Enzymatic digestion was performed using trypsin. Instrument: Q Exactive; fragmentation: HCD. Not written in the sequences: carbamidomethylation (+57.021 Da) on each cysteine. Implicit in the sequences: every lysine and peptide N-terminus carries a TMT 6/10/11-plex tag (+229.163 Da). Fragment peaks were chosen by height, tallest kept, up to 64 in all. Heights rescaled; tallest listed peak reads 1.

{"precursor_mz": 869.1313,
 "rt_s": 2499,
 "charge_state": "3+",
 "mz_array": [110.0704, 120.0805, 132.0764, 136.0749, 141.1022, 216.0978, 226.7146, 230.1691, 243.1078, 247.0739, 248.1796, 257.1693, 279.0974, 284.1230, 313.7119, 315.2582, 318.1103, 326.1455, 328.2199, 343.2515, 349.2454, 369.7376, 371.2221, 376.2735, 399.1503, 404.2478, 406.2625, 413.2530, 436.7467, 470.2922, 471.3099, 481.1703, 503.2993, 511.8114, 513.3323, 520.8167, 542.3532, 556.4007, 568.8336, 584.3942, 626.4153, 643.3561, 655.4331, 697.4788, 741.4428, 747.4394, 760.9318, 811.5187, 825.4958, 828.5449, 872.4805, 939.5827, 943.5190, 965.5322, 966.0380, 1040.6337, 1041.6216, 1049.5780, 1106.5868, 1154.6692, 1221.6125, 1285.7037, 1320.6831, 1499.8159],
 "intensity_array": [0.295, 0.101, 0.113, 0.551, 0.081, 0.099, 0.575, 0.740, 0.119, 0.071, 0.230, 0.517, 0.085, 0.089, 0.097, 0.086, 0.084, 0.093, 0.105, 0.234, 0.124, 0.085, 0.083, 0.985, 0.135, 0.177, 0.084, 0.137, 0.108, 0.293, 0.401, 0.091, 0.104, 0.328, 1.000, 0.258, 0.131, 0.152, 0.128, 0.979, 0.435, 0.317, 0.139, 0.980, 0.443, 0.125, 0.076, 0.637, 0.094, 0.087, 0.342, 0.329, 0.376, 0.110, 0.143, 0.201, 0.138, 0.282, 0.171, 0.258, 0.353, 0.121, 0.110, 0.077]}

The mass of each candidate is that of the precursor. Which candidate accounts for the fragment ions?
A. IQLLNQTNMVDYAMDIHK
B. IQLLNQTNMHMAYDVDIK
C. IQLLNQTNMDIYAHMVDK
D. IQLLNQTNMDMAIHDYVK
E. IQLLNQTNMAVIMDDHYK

Chosen: A (IQLLNQTNMVDYAMDIHK).

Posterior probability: 0.99
Peak assignments: 376.2735 = y1, 513.3323 = y2, 257.1693 = y2^2+, 626.4153 = y3, 313.7119 = y3^2+, 741.4428 = y4, 371.2221 = y4^2+, 872.4805 = y5, 436.7467 = y5^2+, 943.5190 = y6, 1106.5868 = y7, 1221.6125 = y8, 1320.6831 = y9, 343.2515 = b1, 471.3099 = b2, 584.3942 = b3, 697.4788 = b4, 811.5187 = b5, 939.5827 = b6, 1040.6337 = b7, 1154.6692 = b8, 1285.7037 = b9, 1499.8159 = b11, 315.2582 = a1, 556.4007 = a3, 216.0978 = int TN, 243.1078 = int NQ, 247.0739 = int MD, 279.0974 = int DY, 318.1103 = int AMD, 481.1703 = int DYAM, 110.0704 = imm(H), 136.0749 = imm(Y), 230.1691 = whole tag, 1041.6216 = b7 iso1